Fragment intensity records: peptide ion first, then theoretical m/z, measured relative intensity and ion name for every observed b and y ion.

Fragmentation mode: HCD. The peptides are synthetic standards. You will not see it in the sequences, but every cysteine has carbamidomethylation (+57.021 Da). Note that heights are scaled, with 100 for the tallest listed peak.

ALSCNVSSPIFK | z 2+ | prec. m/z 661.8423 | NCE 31
- (147.113 15.0) "y1"
- (185.128 47.0) "b2"
- (272.160 11.0) "b3"
- (294.181 43.0) "y2"
- (407.265 3.0) "y3"
- (432.191 1.0) "b4"
- (504.318 61.0) "y4"
- (526.266 8.0) "y9^2"
- (546.234 3.0) "b5"
- (569.782 3.0) "y10^2"
- (591.350 28.0) "y5"
- (626.324 2.0) "y11^2"
- (645.302 5.0) "b6"
- (678.382 100.0) "y6"
- (777.451 32.0) "y7"
- (891.493 49.0) "y8"
- (1051.524 17.0) "y9"
- (1138.556 45.0) "y10"

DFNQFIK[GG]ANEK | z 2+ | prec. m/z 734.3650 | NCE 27
- (147.113 11.0) "y1"
- (263.103 33.0) "b2"
- (276.155 9.0) "y2"
- (377.146 25.0) "b3"
- (390.198 30.0) "y3"
- (461.235 75.0) "y4"
- (482.267 2.0) "y7^2"
- (505.204 40.0) "b4"
- (546.296 9.0) "y8^2"
- (603.317 36.0) "y9^2"
- (652.273 42.0) "b5"
- (661.312 1.0) "b10^2"
- (676.852 8.0) "y10^2"
- (703.373 100.0) "y5"
- (765.357 12.0) "b6"
- (816.457 93.0) "y6"
- (963.526 97.0) "y7"
- (1007.495 7.0) "b7"
- (1078.532 3.0) "b8"
- (1091.584 28.0) "y8"
- (1192.575 1.0) "b9"
- (1205.627 17.0) "y9"
- (1321.617 2.0) "b10"

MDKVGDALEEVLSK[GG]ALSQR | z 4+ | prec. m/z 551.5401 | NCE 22
- (175.119 4.0) "y1"
- (195.608 1.0) "y3^2"
- (247.075 4.0) "b2"
- (252.150 4.0) "y4^2"
- (303.178 5.0) "y2"
- (323.647 3.0) "b6^2"
- (359.165 11.0) "b7^2"
- (372.556 2.0) "y9^3"
- (375.170 3.0) "b3"
- (390.210 46.0) "y3"
- (408.738 10.0) "y6^2"
- (415.707 26.0) "b8^2"
- (452.254 31.0) "y7^2"
- (458.584 10.0) "y11^3"
- (474.238 2.0) "b4"
- (480.229 24.0) "b9^2"
- (496.279 11.0) "y12^3"
- (503.294 28.0) "y4"
- (508.796 45.0) "y8^2"
- (519.958 2.0) "y13^3"
- (531.260 2.0) "b5"
- (543.943 3.0) "b14^3"
- (544.750 25.0) "b10^2"
- (558.330 30.0) "y9^2"
- (567.622 6.0) "b15^3"
- (574.331 23.0) "y5"
- (594.284 15.0) "b11^2"
- (605.317 3.0) "b16^3"
- (622.852 58.0) "y10^2"
- (646.286 4.0) "b6"
- (650.826 9.0) "b12^2"
- (653.029 9.0) "y17^3"
- (687.373 100.0) "y11^2"
- (691.371 61.0) "y18^3"
- (694.342 4.0) "b13^2"
- (717.324 39.0) "b7"
- (743.915 11.0) "y12^2"
- (779.433 2.0) "y13^2"
- (815.411 6.0) "b14^2"
- (830.408 19.0) "b8"
- (850.930 15.0) "b15^2"
- (903.501 9.0) "y7"
- (959.450 6.0) "b9"
- (1016.585 3.0) "y8"
- (1088.493 7.0) "b10"
- (1187.561 4.0) "b11"

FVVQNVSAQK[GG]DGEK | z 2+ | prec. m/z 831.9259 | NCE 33
- (147.113 6.0) "y1"
- (247.144 61.0) "b2"
- (333.177 14.0) "y3"
- (346.213 13.0) "b3"
- (448.204 14.0) "y4"
- (474.271 3.0) "b4"
- (588.314 6.0) "b5"
- (687.382 6.0) "b6"
- (690.342 23.0) "y5"
- (708.857 3.0) "y12^2"
- (818.400 15.0) "y6"
- (889.437 26.0) "y7"
- (976.469 100.0) "y8"
- (1075.538 31.0) "y9"
- (1189.581 51.0) "y10"
- (1317.639 17.0) "y11"
- (1416.708 14.0) "y12"